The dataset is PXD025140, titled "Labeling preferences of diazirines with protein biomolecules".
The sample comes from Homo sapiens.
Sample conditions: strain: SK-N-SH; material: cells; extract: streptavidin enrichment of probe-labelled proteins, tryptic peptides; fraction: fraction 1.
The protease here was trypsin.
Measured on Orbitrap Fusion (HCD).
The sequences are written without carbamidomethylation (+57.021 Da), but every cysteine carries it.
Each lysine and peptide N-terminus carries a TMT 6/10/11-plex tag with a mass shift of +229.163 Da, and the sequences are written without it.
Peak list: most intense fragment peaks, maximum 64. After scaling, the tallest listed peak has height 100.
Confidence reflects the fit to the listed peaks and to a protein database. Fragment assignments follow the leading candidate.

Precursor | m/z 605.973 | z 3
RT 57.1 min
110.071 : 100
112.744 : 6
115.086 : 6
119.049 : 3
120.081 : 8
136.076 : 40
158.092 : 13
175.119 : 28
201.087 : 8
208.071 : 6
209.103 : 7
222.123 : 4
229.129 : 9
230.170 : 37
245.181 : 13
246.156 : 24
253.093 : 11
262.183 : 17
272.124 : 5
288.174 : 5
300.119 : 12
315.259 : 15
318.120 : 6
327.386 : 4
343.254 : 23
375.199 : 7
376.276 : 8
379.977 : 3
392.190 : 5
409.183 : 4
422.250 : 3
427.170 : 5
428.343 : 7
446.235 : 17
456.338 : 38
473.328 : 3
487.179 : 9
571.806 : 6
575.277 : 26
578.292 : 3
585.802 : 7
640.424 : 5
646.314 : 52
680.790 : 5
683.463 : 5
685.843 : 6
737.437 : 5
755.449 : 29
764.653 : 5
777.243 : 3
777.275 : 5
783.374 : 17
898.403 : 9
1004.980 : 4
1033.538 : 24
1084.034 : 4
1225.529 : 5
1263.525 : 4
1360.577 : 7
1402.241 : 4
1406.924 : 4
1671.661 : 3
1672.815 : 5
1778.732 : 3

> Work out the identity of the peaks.
175.119 = y1 +R; 246.156 = y2 +A; 375.199 = y3 +E; 446.235 = y4 +A; 575.277 = y5 +E; 646.314 = y6 +A; 783.374 = y7 +H; 392.190 = y7^2; 898.403 = y8 +D; 1263.525 = y11 +SDY; 1360.577 = y12 +P; 680.790 = y12^2; 343.254 = b1 +I; 456.338 = b2 +L; 640.424 = b4 +PS; 755.449 = b5 +D; 1033.538 = b7 +YD; 585.802 = b8^2 +H; 685.843 = b10^2 +AE; 158.092 = y1-17; 229.129 = y2-17; 737.437 = b5-18; 315.259 = a1; 428.343 = a2; 201.087 = AE internal; 209.103 = HA internal; 253.093 = DH internal; 272.124 = AEA internal; 300.119 = PSD internal; 409.183 = HAEA internal; 110.071 = H immonium; 136.076 = Y immonium; 230.170 = cleaved tag

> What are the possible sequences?
ILPSDYDHAEAEAR (near certain, 99%)

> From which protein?
Calumenin (CALU, O43852), residues 258 to 271.

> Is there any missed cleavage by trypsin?
None present.

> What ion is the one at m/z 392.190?
m/z 392.190 = y7^2; the last 7 residues (HAEAEAR), charge 2+.